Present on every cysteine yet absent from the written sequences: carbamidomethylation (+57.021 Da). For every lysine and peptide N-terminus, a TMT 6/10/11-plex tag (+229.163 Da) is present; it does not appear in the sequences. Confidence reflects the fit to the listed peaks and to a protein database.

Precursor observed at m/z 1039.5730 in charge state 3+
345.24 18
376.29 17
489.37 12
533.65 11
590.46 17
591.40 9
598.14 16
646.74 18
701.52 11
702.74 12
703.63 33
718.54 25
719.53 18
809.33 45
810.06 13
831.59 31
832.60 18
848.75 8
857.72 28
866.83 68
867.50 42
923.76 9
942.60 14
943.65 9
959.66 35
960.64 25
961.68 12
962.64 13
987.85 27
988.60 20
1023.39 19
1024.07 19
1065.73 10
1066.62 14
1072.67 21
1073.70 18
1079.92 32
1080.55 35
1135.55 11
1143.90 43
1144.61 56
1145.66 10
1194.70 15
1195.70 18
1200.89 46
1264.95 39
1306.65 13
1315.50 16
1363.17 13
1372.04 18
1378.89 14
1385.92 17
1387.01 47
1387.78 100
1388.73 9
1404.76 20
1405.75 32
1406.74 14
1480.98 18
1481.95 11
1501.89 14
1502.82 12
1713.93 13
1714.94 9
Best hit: DVRPAPAEEPLPDDNQAIQLQTLK [99%]
Modifications: only the fixed ones
Elemental formula: C131[13C]8H228N34[15N]2O44
Precursor mass error: +1.7 ppm
Intensity explained: 54%
Cleavages seen: 16 of 23
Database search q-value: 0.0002
Source protein: Ras-responsive element-binding protein 1 (RREB1, Q92766)
Residues: 374-397
Observed mass: 3115.697 Da
Order taken from the database: V2-E8, P10-L11
Fragment assignments: b_11-NH3 at 1387.78, b_14^2 at 866.83, y_23^2 at 1387.01, b_13^2 at 809.33, y_8 or b_19^2 at 1143.90, y_6 at 959.66, b_18^2 at 1079.92, y_5 at 831.59, b_16^2 at 987.85, y_6 iso1 at 960.64, y_4 at 718.54, y_7 at 1072.67, b_11 at 1404.76, b_17^2 at 1023.39, y_5 iso1 at 832.60, b_1 at 345.24, y_10 at 1385.92, y_1 at 376.29, y_3 at 590.46, b_9^2 at 598.14, b_9 at 1194.70, b_12 at 1501.89, y_6-NH3 at 942.60, b_14-H2O at 1713.93, b_12 iso1 at 1502.82, y_2 at 489.37, y_4-NH3 at 701.52, b_8 at 1065.73, b_15^2 at 923.76, b_14-H2O iso1 at 1714.94, b_11-NH3 iso1 at 1388.73, y_6-NH3 iso1 at 943.65

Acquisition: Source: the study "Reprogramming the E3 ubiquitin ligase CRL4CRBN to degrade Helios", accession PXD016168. Organism(s): Homo sapiens. Conditions of this sample: run type: fraction series; strain: Jurkat; material: cells; health: T-cell acute lymphoblastic leukemia cell line; time: 4 hours; tmt channels: vehicle (DMSO) x3, ALV1 1 µM, ALV2 1 µM; fraction: 7. Protein digestion was performed with trypsin. Data were collected with CID fragmentation on Orbitrap Fusion Lumos. Expect fragment mass errors of up to 0.5 m/z.